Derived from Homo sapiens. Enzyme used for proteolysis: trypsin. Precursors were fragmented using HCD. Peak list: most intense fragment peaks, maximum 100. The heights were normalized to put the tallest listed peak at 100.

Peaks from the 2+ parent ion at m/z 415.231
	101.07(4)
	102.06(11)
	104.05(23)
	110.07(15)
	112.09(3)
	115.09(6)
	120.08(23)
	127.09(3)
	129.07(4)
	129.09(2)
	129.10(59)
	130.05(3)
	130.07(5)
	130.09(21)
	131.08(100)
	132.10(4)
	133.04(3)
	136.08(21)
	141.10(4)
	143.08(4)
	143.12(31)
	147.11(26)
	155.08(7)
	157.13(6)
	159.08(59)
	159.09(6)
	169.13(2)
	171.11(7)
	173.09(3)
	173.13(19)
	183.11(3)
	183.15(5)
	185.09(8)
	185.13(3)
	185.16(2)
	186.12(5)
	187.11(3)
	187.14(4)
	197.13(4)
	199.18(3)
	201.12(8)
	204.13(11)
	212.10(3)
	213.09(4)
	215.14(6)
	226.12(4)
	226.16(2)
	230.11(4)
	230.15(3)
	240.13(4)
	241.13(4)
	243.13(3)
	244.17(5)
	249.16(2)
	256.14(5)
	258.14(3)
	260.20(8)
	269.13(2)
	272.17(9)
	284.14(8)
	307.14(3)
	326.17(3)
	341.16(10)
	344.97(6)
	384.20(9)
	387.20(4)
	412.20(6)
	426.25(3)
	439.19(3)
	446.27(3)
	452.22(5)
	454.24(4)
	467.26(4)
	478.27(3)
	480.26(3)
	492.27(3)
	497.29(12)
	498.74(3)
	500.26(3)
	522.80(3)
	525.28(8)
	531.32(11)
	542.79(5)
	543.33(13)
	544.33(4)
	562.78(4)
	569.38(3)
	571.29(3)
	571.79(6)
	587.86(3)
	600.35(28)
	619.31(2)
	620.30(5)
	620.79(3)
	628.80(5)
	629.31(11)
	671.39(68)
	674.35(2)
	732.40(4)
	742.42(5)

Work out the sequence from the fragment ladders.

At charge 2+, a precursor m/z of 415.231 gives a neutral mass of 828.447 Da.

y ladder as read from the C-terminus, with water plus a proton (19.018) as the base:
y1 147.11: +128.09 = K
y2 260.20: +113.09 = L/I
y3 446.27: +186.07 = W
y4 543.33: +97.06 = P
y5 600.35: +57.02 = G
y6 671.39: +71.04 = A
y7 742.42: +71.03 = A
From the last y ion to the whole peptide (MH+): 87.03 = S

b-ion ladder, read starting at the N-terminus, from a single proton (1.007):
b2 159.08: +158.07 = a gap that could be A + S, or G + T
b3 230.11: +71.03 = A

The peptide matched here is SAAGPWLK; its mass is calculated as 828.449 Da. Note that the steps do not separate L from I.

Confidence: almost certain
Marked peaks:
147.11,y1
260.20,y2
446.27,y3
543.33,y4
272.17,y4^2
600.35,y5
671.39,y6
742.42,y7
159.08,b2
230.11,b3
129.10,y1-H2O
130.09,y1-NH3
212.10,b3-H2O
269.13,b4-H2O
131.08,a2
226.12,int AGP
341.16,int GPW
412.20,int AGPW
454.24,int GPWL
159.09,imm W